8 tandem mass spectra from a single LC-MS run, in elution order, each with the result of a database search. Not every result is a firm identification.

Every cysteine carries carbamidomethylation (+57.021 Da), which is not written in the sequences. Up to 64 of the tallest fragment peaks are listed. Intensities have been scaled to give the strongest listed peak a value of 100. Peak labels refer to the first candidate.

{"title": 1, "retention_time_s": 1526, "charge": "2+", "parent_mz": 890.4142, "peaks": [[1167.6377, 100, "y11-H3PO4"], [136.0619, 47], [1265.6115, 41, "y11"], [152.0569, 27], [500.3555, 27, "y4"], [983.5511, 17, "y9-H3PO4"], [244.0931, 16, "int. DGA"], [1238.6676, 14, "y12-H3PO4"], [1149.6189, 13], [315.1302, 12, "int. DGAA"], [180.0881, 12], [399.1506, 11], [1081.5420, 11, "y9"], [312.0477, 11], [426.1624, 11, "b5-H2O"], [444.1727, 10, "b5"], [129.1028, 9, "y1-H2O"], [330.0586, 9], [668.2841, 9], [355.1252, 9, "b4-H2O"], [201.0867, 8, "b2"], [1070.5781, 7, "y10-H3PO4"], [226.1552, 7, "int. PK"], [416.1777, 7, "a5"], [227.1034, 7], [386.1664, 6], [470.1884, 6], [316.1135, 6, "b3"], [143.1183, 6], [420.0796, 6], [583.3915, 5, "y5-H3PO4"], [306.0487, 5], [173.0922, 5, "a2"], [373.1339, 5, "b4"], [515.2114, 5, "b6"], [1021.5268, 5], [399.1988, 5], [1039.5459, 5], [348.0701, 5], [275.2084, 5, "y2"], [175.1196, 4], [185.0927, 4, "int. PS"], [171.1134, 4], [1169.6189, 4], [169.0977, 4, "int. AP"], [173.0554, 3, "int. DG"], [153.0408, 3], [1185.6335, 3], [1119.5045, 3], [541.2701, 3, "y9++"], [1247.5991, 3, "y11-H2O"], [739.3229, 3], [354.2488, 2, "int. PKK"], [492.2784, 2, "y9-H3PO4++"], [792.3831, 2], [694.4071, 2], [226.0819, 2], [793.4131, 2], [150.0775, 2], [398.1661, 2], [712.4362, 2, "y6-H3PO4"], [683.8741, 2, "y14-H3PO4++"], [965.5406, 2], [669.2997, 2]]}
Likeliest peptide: AEDGAAPSPSSET[Phospho]PKKK, 0.90
Theoretical neutral mass: 1778.8088 Da; Precursor error: +2.8 ppm; Order taken from the database: A1-E2, P7-S8, P9-T13, P14-K15

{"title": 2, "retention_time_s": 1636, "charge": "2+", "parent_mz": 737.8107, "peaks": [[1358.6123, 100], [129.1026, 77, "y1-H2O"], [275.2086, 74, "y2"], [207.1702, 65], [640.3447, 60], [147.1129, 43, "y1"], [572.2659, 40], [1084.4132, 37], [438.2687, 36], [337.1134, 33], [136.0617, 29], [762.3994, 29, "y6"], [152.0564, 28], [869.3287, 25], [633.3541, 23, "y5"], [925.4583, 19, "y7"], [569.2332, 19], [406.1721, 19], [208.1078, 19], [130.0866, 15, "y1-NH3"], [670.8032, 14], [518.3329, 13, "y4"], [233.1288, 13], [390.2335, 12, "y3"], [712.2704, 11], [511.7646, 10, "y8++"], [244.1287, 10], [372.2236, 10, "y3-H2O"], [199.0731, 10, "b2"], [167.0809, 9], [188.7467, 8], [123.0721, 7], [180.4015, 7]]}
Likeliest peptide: [Gln->pyro-Glu]-QSSS[Phospho]PYEDKDKK, 0.65 / [Gln->pyro-Glu]-QSS[Phospho]SPYEDKDKK, 0.30 / [Gln->pyro-Glu]-QS[Phospho]SSPYEDKDKK, 0.05

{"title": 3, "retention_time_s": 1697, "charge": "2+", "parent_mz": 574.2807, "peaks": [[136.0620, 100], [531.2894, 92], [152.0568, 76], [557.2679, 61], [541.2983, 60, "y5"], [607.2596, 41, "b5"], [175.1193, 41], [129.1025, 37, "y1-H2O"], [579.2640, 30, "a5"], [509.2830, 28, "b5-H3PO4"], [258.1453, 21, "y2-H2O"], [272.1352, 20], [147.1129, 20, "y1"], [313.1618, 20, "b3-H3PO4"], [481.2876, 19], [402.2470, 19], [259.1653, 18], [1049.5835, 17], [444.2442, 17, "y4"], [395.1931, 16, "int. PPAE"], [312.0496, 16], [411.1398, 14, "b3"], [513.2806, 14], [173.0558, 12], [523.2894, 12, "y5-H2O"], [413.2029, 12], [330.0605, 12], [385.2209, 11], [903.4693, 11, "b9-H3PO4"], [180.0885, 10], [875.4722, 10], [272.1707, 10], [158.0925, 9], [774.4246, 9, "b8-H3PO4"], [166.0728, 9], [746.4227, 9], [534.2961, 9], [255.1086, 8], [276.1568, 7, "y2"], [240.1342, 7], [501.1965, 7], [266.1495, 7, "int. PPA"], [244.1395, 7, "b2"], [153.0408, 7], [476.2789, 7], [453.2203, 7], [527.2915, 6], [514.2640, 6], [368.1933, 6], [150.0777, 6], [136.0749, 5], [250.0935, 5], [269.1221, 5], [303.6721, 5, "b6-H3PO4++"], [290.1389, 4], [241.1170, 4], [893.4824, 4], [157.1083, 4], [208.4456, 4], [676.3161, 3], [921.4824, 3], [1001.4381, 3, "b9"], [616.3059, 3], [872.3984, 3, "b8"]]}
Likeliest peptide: SRS[Phospho]PVPPAEK, 0.98
Theoretical neutral mass: 1146.5434 Da; Precursor error: +3.0 ppm; Order taken from the database: S1-R2, P4-V5, P7-A8

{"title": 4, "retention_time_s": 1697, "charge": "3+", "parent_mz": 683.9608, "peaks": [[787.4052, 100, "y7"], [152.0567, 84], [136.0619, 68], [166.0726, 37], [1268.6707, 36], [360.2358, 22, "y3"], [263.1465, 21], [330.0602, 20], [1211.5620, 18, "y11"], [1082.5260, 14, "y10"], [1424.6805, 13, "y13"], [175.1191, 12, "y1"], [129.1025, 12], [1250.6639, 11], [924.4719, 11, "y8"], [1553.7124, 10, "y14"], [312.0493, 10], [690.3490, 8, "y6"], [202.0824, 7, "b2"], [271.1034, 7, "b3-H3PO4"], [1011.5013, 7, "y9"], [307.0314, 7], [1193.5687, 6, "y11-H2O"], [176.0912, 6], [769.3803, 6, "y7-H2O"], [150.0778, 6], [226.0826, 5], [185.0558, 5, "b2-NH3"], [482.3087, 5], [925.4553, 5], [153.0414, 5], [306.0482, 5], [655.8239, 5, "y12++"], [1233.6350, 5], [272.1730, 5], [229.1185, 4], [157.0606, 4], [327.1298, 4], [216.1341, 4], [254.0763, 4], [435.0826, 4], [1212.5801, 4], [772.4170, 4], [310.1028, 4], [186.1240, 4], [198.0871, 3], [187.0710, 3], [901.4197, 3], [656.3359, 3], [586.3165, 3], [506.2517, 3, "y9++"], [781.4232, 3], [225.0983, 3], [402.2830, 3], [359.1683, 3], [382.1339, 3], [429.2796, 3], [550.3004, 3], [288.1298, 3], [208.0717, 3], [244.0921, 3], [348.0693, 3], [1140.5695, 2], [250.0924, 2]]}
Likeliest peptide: SNS[Phospho]QENVEASHPSQDGKR, 0.98
Theoretical neutral mass: 2048.8549 Da; Precursor error: +2.8 ppm; Order taken from the database: S1-N2, S3-Q4, S13-D15, G16-K17

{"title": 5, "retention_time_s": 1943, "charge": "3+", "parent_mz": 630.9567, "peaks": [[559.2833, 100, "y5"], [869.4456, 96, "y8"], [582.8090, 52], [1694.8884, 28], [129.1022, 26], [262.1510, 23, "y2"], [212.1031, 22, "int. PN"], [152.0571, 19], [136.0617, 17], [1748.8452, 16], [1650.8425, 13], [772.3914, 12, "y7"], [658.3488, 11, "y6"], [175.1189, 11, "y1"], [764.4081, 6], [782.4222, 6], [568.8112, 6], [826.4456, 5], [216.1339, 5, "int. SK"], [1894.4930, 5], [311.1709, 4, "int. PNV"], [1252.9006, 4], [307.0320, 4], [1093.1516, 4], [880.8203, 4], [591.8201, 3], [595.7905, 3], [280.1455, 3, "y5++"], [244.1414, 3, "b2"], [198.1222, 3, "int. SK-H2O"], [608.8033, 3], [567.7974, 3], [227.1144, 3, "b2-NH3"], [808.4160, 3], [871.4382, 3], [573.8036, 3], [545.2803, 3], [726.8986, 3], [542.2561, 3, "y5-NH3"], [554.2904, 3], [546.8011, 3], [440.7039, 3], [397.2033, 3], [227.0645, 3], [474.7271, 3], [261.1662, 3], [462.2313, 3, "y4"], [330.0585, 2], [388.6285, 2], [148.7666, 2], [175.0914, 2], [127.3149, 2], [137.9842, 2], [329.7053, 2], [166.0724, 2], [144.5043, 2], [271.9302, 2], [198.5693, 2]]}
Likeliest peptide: SRS[Phospho]TSKS[Phospho]KPNVPAESR, 0.25 / SRSTS[Phospho]KS[Phospho]KPNVPAESR, 0.20 / SRS[Phospho]TS[Phospho]KSKPNVPAESR, 0.15 / SRST[Phospho]SKS[Phospho]KPNVPAESR, 0.15

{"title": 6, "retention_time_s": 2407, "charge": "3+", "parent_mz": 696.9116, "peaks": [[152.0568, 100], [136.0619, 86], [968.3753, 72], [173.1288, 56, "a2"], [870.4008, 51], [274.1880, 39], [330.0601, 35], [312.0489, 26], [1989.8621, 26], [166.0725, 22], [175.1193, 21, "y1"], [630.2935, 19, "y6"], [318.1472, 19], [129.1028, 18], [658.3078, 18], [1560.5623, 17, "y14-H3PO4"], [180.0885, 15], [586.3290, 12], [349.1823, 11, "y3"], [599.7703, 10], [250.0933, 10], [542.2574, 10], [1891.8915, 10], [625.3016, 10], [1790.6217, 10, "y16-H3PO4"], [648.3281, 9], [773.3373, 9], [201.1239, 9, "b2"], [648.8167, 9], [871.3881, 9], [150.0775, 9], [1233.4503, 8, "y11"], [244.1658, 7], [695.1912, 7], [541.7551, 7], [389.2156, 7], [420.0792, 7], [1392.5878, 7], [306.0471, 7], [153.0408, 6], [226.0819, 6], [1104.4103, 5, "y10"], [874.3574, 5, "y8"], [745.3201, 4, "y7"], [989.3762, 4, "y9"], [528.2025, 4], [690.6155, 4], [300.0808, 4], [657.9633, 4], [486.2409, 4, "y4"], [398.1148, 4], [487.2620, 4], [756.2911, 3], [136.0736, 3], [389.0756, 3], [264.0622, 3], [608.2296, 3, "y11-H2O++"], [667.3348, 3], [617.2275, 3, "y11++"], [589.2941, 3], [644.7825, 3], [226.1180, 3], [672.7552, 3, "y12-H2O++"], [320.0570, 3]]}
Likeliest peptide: SLDDS[Phospho]EEEDDEDSGHSSR, 0.85 / S[Phospho]LDDSEEEDDEDSGHSSR, 0.10
Theoretical neutral mass: 2087.7077 Da; Precursor error: +2.5 ppm; Order taken from the database: S1-L2, D3-E7, S13-G14

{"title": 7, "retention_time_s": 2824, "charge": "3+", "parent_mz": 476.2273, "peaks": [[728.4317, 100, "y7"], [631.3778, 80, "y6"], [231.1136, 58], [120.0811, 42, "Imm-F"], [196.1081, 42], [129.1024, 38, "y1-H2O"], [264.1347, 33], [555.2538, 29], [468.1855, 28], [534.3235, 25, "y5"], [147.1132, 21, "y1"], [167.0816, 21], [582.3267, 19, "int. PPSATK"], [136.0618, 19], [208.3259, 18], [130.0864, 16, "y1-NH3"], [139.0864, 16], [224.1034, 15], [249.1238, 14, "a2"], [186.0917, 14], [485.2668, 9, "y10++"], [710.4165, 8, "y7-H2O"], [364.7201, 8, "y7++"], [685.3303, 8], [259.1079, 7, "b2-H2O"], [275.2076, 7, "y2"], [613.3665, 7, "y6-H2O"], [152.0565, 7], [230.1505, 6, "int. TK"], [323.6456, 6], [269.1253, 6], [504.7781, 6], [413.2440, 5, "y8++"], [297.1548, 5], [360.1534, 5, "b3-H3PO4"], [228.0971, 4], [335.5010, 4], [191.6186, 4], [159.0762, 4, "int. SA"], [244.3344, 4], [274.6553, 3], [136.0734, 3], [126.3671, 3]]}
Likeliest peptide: EFT[Phospho]GSPPPSATKK, 0.75 / EFTGS[Phospho]PPPSATKK, 0.25

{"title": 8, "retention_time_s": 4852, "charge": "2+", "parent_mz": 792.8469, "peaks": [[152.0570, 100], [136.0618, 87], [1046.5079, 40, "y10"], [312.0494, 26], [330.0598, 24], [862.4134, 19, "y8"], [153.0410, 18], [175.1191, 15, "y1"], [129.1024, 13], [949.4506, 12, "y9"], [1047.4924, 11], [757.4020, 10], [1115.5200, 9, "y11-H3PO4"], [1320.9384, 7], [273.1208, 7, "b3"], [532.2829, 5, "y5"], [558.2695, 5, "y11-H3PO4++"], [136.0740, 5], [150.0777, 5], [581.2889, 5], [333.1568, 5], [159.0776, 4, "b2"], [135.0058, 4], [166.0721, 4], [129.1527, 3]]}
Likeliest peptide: TGNVS[Phospho]PSGCLSQAAR, 0.99
Theoretical neutral mass: 1583.6763 Da; Precursor error: +1.8 ppm; Order taken from the database: T1-G2, V4-S5, G8-L10, S11-A14

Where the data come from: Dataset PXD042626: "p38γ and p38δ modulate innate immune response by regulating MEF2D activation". organism=Mus musculus. Peritoneal macrophage lysate (0.5 mg) reduced with TCEP, alkylated with chloroacetamide, trypsin digested; TiO2 phosphopeptide enrichment, HLB desalting; nano reversed-phase LC 240-min gradient, Q Exactive, top-12 data-dependent HCD; PEAKS search. Digestion enzyme: trypsin. Which instrument? Q Exactive HF.